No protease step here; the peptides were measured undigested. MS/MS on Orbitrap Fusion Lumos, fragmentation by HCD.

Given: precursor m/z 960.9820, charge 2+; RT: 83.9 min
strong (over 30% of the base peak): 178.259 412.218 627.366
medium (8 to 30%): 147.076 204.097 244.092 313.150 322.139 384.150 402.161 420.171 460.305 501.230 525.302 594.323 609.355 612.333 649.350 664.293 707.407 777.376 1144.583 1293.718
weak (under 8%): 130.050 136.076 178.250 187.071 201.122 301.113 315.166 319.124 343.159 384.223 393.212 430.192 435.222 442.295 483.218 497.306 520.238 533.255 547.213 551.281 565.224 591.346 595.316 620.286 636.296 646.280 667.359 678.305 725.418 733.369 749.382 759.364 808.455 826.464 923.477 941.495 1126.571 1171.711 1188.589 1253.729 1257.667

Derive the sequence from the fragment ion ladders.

The precursor appears at m/z 960.9820 with charge 2+; its neutral mass is 1919.949 Da.

y ions in order from the C-terminus, measured from water plus a proton (19.018):
y1 147.076: +128.058 = Q
y2 204.097: +57.021 = G
y3 319.124: +115.027 = D
y4 420.171: +101.047 = T
y5 533.255: +113.084 = L/I
y6 620.286: +87.031 = S
y7 733.369: +113.083 = L/I
y(n) 1144.583: +411.214 = an unread stretch
y(n) 1257.667: +113.084 = L/I
Beyond the last y ion, up to the whole peptide (MH+): 663.29 = an unread stretch

Series: b; read from: N-terminus; start: a proton (1.007):
b(n) 244.092: +243.085 = a gap, perhaps D + Q, or E + N, or G + W
b(n) 343.159: +99.067 = V
b(n) 430.192: +87.033 = S
b(n) 501.230: +71.038 = A
b(n) 664.293: +163.063 = Y
b(n) 777.376: +113.083 = L/I
b(n) 1188.589: +411.213 = an unread stretch

Combined: [243.085 Da]VSAYL[411.213 Da]LSLTDGQ. These steps give only the mass of each gap. Leu and Ile weigh the same, so both are written L.

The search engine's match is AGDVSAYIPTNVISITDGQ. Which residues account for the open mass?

243.085: AGD, 243.086 by calculation
411.213: PTNV, 411.212 by calculation
Whole peptide: calculated 1919.948 Da, measured 1919.949.

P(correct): 0.99
Fragment matches:
mz,ion
130.050,y1-NH3
136.076,imm. Y
147.076,y1
187.071,y2-NH3
204.097,y2
244.092,b3
301.113,y3-H2O
313.150,internal-PTN
315.166,a4
319.124,y3
322.139,internal-SAY
343.159,b4
402.161,y4-H2O
412.218,internal-PTNV
420.171,y4
430.192,b5
435.222,internal-SAYI
483.218,b6-H2O
501.230,b6
525.302,internal-PTNVI
533.255,y5
612.333,internal-PTNVIS
620.286,y6
636.296,a7
646.280,b7-H2O
664.293,b7
733.369,y7
749.382,a8
759.364,b8-H2O
777.376,b8
1126.571,y11-H2O
1144.583,y11
1188.589,b12
1257.667,y12